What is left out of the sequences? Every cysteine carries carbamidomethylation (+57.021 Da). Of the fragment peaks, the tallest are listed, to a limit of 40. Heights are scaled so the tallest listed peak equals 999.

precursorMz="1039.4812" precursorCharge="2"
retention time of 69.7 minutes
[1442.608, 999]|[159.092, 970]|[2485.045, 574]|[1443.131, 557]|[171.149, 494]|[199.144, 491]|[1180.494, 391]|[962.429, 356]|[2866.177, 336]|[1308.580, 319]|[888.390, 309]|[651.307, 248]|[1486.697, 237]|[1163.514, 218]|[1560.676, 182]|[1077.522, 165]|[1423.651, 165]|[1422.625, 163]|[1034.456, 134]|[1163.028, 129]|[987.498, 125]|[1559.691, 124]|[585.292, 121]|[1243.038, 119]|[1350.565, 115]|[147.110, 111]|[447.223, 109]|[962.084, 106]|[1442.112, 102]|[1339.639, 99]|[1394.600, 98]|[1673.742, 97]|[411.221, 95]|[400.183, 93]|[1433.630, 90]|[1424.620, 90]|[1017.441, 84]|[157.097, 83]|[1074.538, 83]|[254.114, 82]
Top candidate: DKDYAFNFANQLGFGENK, 60% or other, 40%
Measured neutral mass: 2076.948 Da
Fragment assignments:
[1442.608, 999] [?]|[159.092, 970] [?]|[2485.045, 574] [?]|[1443.131, 557] [?]|[171.149, 494] [?]|[199.144, 491] [?]|[1180.494, 391] [?]|[962.429, 356] [?]|[2866.177, 336] [?]|[1308.580, 319] [?]|[888.390, 309] [?]|[651.307, 248] [y6]|[1486.697, 237] [?]|[1163.514, 218] [?]|[1560.676, 182] [?]|[1077.522, 165] [y10]|[1423.651, 165] [?]|[1422.625, 163] [?]|[1034.456, 134] [?]|[1163.028, 129] [?]|[987.498, 125] [?]|[1559.691, 124] [?]|[585.292, 121] [?]|[1243.038, 119] [?]|[1350.565, 115] [?]|[147.110, 111] [y1]|[447.223, 109] [y4]|[962.084, 106] [?]|[1442.112, 102] [?]|[1339.639, 99] [?]|[1394.600, 98] [?]|[1673.742, 97] [?]|[411.221, 95] [?]|[400.183, 93] [?]|[1433.630, 90] [?]|[1424.620, 90] [?]|[1017.441, 84] [?]|[157.097, 83] [?]|[1074.538, 83] [?]|[254.114, 82] [?]
Likely interfering peptide: VVLDTGSSNLWVPSSQCGSIACYLHNKYESSESSTYK (4+), giving b2 199.144, y3 411.221, y5 585.292, y8 888.390, y9 1017.441, y10 1180.494, y13 1559.691

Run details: Organism of origin: Sordaria macrospora. Experimental condition: strain: R19027 (wild type); genotype: wild type; genome: PRJNA391581; material: mycelium; time: 7 days; medium: BMM liquid medium; method: trypsin digestion, pH 8. Protease: trypsin.